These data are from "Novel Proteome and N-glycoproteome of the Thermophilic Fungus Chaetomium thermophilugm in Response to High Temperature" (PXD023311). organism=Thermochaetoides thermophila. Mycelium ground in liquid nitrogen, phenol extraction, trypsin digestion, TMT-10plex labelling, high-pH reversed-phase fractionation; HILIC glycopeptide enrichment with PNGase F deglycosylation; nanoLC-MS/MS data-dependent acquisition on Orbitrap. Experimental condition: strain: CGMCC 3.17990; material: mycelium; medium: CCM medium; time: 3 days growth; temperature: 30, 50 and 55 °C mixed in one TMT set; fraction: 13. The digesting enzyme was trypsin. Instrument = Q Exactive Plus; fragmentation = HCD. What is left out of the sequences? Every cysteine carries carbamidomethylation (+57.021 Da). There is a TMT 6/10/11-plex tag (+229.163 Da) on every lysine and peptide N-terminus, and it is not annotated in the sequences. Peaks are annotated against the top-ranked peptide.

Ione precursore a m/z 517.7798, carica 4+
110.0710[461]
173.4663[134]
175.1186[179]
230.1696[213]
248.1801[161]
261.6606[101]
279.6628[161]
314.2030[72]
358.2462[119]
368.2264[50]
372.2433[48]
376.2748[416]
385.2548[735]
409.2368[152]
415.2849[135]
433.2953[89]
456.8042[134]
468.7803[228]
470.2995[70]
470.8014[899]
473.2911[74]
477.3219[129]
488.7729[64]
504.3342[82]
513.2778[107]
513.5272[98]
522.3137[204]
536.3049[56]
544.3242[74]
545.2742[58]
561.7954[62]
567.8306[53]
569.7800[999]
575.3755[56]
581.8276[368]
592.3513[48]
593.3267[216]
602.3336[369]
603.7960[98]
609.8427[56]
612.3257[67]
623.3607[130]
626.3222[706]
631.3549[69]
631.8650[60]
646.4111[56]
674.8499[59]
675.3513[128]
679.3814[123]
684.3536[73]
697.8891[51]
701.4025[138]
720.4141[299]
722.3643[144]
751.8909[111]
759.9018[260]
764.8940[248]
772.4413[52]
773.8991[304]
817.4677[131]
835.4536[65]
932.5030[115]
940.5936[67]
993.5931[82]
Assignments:
m/z 110.0710: imm H
m/z 175.1186: y1
m/z 230.1696: cleaved tag
m/z 261.6606: y4^2+
m/z 368.2264: y3-NH3
m/z 372.2433: b2
m/z 385.2548: y3
m/z 409.2368: y7^2+
m/z 473.2911: b3
m/z 513.2778: parent-H2O^4+
m/z 513.5272: parent-NH3^4+
m/z 522.3137: y4
m/z 602.3336: b4
m/z 623.3607: y5
m/z 675.3513: y12-H2O^2+
m/z 684.3536: y12^2+
m/z 701.4025: b5
m/z 720.4141: y6
m/z 772.4413: b6
m/z 817.4677: y7
Candidate: AATEVAQTDLPPTHPIR + a sodium ion in place of a proton (+21.982 Da) (site open) [0.90]
Source protein: Putative 14-3-3 protein (CTHT_0054410, G0SBQ5)
Residues: 132-148
Measured neutral mass: 2067.090 Da